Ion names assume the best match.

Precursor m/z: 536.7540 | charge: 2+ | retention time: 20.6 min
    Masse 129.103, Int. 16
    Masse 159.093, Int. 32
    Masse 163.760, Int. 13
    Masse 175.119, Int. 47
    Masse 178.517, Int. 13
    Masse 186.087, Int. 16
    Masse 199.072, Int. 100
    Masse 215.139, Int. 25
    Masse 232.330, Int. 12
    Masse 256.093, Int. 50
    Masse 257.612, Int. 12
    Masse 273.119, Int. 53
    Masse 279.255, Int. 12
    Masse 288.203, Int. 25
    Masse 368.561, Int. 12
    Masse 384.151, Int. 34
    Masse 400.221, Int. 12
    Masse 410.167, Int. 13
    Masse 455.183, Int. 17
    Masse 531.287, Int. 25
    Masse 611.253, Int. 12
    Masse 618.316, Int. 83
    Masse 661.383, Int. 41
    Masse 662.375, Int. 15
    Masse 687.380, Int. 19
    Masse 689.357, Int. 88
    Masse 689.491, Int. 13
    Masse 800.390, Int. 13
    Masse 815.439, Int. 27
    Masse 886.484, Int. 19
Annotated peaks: 175.119 [y1], 288.203 [y2], 531.287 [y4], 618.316 [y5], 689.357 [y6], 199.072 [b2], 256.093 [b3], 384.151 [b4], 455.183 [b5], 400.221 [y3-17], 800.390 [y7-17], 186.087 [internal-GQ], 273.119 [internal-ASN]
Possible sequences:
1. TN[-17.0265]GQASNELR, 0.65
2. TNGQ[-17.0265]ASNELR, 0.10

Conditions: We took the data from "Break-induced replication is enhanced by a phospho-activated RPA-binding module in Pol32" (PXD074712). Species in the dataset: Escherichia coli and Saccharomyces cerevisiae. Sample details: material: recombinant Trx-Pol32 RBM (aa 248-264) fusion protein expressed in E. coli; treatment: in vitro kinase reaction with TAP-tagged Rim11. Digest: trypsin. Fragmentation by HCD; spectra measured on Orbitrap Exploris 480.